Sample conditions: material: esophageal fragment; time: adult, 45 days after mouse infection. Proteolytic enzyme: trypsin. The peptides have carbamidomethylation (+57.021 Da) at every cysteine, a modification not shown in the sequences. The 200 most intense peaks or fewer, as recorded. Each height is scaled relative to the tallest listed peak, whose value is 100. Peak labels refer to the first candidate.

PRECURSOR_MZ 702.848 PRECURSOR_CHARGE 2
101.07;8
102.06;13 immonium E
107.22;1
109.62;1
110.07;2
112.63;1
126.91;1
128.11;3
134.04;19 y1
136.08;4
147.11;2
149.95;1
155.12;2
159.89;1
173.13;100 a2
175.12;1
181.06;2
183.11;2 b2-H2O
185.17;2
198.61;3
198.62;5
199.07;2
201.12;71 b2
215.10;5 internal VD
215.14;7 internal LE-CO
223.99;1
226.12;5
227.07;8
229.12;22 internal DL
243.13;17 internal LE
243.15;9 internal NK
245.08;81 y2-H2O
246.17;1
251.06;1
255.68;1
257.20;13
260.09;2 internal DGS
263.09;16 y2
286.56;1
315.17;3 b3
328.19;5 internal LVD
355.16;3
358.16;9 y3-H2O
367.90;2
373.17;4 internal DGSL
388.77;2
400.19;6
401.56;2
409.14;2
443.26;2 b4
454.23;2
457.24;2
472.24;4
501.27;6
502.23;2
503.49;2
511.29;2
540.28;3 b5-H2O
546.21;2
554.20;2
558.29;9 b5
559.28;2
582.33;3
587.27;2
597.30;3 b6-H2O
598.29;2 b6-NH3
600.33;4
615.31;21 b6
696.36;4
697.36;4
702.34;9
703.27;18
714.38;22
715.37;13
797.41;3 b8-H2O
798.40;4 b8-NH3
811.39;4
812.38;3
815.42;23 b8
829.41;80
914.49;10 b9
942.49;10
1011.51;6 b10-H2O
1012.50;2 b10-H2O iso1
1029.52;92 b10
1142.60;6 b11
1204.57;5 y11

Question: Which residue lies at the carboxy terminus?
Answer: Aspartate, i.e. D.

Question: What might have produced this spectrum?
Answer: TVNKDGSLVDLED
Posterior probability: 99%
Other possibilities: n/a